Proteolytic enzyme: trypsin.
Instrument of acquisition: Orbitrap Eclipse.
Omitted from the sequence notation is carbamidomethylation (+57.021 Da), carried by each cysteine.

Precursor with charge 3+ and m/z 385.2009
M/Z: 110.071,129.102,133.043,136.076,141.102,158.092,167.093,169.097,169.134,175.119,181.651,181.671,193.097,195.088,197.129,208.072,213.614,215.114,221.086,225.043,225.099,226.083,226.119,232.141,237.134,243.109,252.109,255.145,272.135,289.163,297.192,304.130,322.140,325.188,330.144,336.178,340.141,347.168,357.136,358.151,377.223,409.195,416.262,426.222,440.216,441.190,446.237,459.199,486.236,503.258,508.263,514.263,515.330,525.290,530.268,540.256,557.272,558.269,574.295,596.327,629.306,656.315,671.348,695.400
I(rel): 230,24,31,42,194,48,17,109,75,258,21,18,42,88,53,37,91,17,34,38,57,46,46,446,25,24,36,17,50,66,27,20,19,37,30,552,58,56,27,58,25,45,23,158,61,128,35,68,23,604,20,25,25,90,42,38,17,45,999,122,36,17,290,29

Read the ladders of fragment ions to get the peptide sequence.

The precursor appears at m/z 385.2009 with charge 3+; its neutral mass is 1152.581 Da.

Starting from water plus a proton (19.018), the y series reads from the C-terminus:
y1 175.119: +156.101 = R
y2 289.163: +114.044 = N
y3 426.222: +137.059 = H
y4 525.290: +99.068 = V
y5 596.327: +71.037 = A
y6 695.400: +99.073 = V
From the last y ion up to MH+: 458.19 = an open gap

b series, N-terminal residue first, counted from a proton (1.007):
b2 195.088: +194.081 = tentatively G + H, order unknown
b3 358.151: +163.063 = Y
b4 459.199: +101.048 = T
b5 558.269: +99.070 = V
b6 629.306: +71.037 = A

Result: {194.081}YTVAVHNR, incomplete where a mass is shown.

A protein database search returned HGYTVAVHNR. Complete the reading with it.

The gap of 194.081 is HG, calculated 194.080.
Its calculated mass is 1152.579 Da, and the precursor gives 1152.581.

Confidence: confident, 99%
Fragment assignments:
110.071: imm(H)
136.076: imm(Y)
158.092: y1-17
167.093: a2
175.119: y1
195.088: b2
213.614: y3^2+
272.135: y2-17
289.163: y2
304.130: internal-GYT-18
322.140: internal-GYT
340.141: b3-18
358.151: b3
409.195: y3-17
426.222: y3
441.190: b4-18
459.199: b4
508.263: y4-17
525.290: y4
540.256: b5-18
558.269: b5
596.327: y5
629.306: b6
695.400: y6
Probable second peptide in the scan: VPAGVDGR (2+), giving b2 197.129, y2 232.141, b4 325.188, y3 347.168, y4 446.237, y5 503.258, y6 574.295, y7 671.348